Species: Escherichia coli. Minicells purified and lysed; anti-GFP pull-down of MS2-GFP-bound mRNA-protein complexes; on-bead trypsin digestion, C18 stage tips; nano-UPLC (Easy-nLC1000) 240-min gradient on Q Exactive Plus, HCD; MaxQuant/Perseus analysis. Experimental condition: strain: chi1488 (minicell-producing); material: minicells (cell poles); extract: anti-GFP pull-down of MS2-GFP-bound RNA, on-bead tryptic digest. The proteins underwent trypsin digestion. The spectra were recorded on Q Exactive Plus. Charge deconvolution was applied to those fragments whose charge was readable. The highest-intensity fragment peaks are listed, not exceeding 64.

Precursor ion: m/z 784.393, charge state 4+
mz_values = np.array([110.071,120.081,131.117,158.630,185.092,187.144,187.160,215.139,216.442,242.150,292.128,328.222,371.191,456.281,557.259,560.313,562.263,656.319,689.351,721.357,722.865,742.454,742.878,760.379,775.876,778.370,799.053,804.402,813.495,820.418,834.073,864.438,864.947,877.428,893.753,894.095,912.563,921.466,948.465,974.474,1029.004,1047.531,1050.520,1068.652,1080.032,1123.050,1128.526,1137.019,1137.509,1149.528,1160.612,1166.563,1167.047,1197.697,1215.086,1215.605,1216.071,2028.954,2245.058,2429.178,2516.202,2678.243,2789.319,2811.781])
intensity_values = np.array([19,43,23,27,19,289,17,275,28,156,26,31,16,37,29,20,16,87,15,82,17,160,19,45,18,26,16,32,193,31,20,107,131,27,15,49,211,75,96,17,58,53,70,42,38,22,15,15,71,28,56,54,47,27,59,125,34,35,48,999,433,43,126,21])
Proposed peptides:
- TLLQYSPSSTNSQPWHFIVASTEEGKAR (high, 99%)
Modified residues: none; Formula: C139H212N38O45; Intensity explained: 64%; Measured neutral mass: 3133.543 Da; Order not shown by the fragments: T1-L2, S9-T10, N11-Q13, P14-W15, H16-F17, S21-T22, E24-R28
Peak assignments: 110.071: Imm-H | 120.081: Imm-F | 185.092: internal SP | 187.144: a2 | 215.139: b2 | 242.150: internal LQ | 292.128: internal QY | 328.222: b3 | 456.281: b4 | 560.313: y5 | 689.351: y6 | 722.865: y13²⁺ | 864.438: y15²⁺ | 864.947: y15²⁺ isotope | 877.428: y8 | 893.753: y24³⁺ | 948.465: y9 | 1029.004: y18²⁺ | 1047.531: y10 | 1123.050: y20²⁺ | 1160.612: y11 | 1166.563: y21²⁺ | 1215.086: y22²⁺ | 2245.058: y20 | 2429.178: y22 | 2516.202: y23 | 2789.319: y25-H2O